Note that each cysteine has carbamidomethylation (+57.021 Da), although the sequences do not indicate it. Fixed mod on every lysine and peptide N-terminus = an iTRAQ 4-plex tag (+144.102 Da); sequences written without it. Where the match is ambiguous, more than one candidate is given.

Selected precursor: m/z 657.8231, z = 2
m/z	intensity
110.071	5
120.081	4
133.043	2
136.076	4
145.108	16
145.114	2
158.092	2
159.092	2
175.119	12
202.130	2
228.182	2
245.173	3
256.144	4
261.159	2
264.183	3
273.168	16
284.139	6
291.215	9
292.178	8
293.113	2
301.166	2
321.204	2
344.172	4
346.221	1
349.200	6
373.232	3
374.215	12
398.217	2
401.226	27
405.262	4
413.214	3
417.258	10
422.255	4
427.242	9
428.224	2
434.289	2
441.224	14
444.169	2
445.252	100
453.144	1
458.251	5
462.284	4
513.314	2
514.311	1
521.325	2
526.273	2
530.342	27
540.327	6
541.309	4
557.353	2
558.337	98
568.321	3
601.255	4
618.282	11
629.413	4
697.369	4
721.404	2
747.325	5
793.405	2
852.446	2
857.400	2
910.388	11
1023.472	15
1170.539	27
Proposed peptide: FLYECPWR
Probability correct: 99%
Elemental formula: C60[13C]3H87N14[15N]O14S
Theoretical neutral mass: 1313.6349 Da
Error: -2.4 ppm
Backbone bonds with an ion: 6 of 7
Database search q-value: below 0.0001
Precursor neutral mass: 1313.632 Da
Assignments:
110.071	5	?
120.081	4	imm(F)
133.043	2	imm(C(cam))
136.076	4	imm(Y)
145.108	16	whole tag
145.114	2	?
158.092	2	y1-NH3
159.092	2	imm(W)
175.119	12	y1
202.130	2	?
228.182	2	?
245.173	3	?
256.144	4	?
261.159	2	?
264.183	3	a1
273.168	16	?
284.139	6	?
291.215	9	?
292.178	8	b1
293.113	2	?
301.166	2	?
321.204	2	?
344.172	4	y2-NH3
346.221	1	?
349.200	6	?
373.232	3	?
374.215	12	?
398.217	2	?
401.226	27	?
405.262	4	b2
413.214	3	?
417.258	10	?
422.255	4	?
427.242	9	?
428.224	2	?
434.289	2	?
441.224	14	y3-NH3
444.169	2	int CPW
445.252	100	?
453.144	1	int YEC
458.251	5	y3
462.284	4	?
513.314	2	?
514.311	1	?
521.325	2	?
526.273	2	?
530.342	27	?
540.327	6	a3
541.309	4	?
557.353	2	?
558.337	98	?
568.321	3	b3
601.255	4	y4-NH3
618.282	11	y4
629.413	4	?
697.369	4	b4
721.404	2	?
747.325	5	y5
793.405	2	?
852.446	2	?
857.400	2	b5
910.388	11	y6
1023.472	15	y7
1170.539	27	?

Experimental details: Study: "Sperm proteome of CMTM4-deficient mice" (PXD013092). The analysed material came from Mus musculus. The sample: material: sperm; itraq mix: Cmtm4 knockout and wild type. The protein sample was treated with trypsin for digestion. Spectrometer: Q Exactive.